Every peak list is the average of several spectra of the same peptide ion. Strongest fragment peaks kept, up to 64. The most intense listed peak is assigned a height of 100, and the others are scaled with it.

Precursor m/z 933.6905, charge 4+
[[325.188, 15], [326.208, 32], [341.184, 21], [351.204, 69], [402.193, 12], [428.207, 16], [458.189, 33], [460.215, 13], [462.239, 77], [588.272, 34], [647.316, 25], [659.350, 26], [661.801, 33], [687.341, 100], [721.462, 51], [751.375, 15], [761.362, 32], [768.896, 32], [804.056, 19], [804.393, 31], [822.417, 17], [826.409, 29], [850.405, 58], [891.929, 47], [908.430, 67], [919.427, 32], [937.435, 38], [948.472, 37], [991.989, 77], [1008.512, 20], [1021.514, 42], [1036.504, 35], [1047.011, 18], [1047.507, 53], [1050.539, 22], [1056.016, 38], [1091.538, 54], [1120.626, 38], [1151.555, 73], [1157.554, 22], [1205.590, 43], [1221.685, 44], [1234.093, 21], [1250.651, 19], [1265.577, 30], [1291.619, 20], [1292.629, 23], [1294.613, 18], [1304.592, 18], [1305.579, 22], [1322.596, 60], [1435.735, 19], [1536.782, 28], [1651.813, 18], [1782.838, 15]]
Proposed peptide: RNMWVYSVDNGPMAQSLMDTGQVTWLREDGFK (prob. 0.99)
Molecular formula: C163H247N45O50S3; Backbone bonds with an ion: 20 of 31; Protein's organism: Escherichia coli
Peak identities:
[[325.188, 15] [?], [326.208, 32] [?], [341.184, 21] [?], [351.204, 69] [y3], [402.193, 12] [b3], [428.207, 16] [?], [458.189, 33] [?], [460.215, 13] [b7-H2O 2+], [462.239, 77] [?], [588.272, 34] [b4], [647.316, 25] [?], [659.350, 26] [a5], [661.801, 33] [b11 2+], [687.341, 100] [b5], [721.462, 51] [?], [751.375, 15] [y6], [761.362, 32] [?], [768.896, 32] [y13 2+], [804.056, 19] [y21 3+], [804.393, 31] [y21 3+ isotope], [822.417, 17] [a6], [826.409, 29] [y14 2+], [850.405, 58] [b6], [891.929, 47] [y15 2+], [908.430, 67] [?], [919.427, 32] [b7-H2O], [937.435, 38] [b7], [948.472, 37] [y16 2+], [991.989, 77] [y17 2+], [1008.512, 20] [a8], [1021.514, 42] [?], [1036.504, 35] [b8], [1047.011, 18] [y18-H2O 2+], [1047.507, 53] [y18-NH3 2+], [1050.539, 22] [y8], [1056.016, 38] [y18 2+], [1091.538, 54] [y19 2+], [1120.626, 38] [?], [1151.555, 73] [?], [1157.554, 22] [?], [1205.590, 43] [y21 2+], [1221.685, 44] [?], [1234.093, 21] [y22 2+], [1250.651, 19] [y10], [1265.577, 30] [b10], [1291.619, 20] [?], [1292.629, 23] [?], [1294.613, 18] [a11], [1304.592, 18] [b11-H2O], [1305.579, 22] [b11-NH3], [1322.596, 60] [b11], [1435.735, 19] [y12], [1536.782, 28] [y13], [1651.813, 18] [y14], [1782.838, 15] [y15]]

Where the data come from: This one is from Escherichia coli. Fragmentation method: HCD.